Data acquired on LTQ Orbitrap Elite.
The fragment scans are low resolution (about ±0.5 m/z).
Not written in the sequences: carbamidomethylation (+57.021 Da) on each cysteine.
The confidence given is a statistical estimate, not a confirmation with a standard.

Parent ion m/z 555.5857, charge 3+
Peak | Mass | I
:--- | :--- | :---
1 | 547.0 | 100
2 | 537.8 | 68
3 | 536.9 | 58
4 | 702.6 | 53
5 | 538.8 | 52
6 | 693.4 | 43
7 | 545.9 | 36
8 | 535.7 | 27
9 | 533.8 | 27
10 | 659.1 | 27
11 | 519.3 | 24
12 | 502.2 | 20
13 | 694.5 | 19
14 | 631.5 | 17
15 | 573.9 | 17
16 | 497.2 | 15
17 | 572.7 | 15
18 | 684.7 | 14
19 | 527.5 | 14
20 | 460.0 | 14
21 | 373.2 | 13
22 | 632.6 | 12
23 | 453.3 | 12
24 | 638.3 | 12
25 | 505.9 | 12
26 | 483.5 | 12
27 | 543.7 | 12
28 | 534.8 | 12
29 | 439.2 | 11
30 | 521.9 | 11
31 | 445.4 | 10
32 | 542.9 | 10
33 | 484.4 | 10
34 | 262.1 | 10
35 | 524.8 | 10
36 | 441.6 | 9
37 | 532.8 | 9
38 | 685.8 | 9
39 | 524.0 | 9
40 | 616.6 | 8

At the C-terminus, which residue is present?
It is arginine (R).

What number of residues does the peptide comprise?
The peptide is 13 residues long.

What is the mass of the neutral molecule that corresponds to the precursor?
Evaluating 3 × (m/z − 1.00728) gives 1663.735 Da.

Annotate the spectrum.
262.1 [b(2)] | 373.2 [y(3)] | 445.4 [y(7)++] | 453.3 [b(7)++] | 502.2 [y(4) or b(4)-NH3] | 519.3 [b(4)] | 631.5 [y(5)] | 702.6 [y(11)++]

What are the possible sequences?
{"TCEQKEEEEEVVR": 0.99}

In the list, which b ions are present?
b2, b4 and b7.

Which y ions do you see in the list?
y3, y5, y7 and y11.